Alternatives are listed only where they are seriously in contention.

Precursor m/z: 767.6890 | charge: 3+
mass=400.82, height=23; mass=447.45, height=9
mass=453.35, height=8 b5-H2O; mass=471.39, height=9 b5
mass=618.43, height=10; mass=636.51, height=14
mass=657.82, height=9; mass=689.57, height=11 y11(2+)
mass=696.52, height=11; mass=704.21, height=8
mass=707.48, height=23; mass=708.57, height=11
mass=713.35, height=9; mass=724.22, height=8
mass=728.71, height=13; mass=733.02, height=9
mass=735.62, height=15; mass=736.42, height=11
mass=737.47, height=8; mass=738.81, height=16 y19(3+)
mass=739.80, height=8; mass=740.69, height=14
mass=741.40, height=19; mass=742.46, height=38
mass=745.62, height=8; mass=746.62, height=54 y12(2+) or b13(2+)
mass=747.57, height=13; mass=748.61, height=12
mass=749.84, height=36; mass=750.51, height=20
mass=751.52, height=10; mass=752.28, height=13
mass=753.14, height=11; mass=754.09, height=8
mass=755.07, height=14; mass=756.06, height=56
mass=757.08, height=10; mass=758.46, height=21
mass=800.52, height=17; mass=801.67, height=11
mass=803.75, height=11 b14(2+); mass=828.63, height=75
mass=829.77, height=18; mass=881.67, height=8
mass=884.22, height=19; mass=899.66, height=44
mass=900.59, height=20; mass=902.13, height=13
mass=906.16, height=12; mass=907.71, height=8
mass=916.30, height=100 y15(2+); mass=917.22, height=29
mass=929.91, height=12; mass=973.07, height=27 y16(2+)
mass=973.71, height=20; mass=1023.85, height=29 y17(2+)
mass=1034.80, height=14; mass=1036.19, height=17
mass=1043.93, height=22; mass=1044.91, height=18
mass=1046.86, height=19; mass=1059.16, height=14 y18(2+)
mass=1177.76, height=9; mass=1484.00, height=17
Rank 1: SPATNPELNM[Oxidation]YWADATM[Oxidation]TKK, probability 90%
Modifications: oxidation on M10 and oxidation on M17
Chemical formula: C99H153N25O34S2
Calculated monoisotopic mass: 2300.0453 Da
Explained intensity: 23%
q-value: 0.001
Observed mass: 2300.045 Da

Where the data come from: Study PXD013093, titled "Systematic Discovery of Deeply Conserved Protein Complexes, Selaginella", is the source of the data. Species: Selaginella moellendorffii. The sample: run type: fraction series; material: green tissue; extract: native protein extract, size exclusion chromatography; fraction: SEC fraction 30. For digestion, trypsin was used. Data were collected on Orbitrap Fusion Lumos. MS2 resolution: low (0.5 m/z tolerance).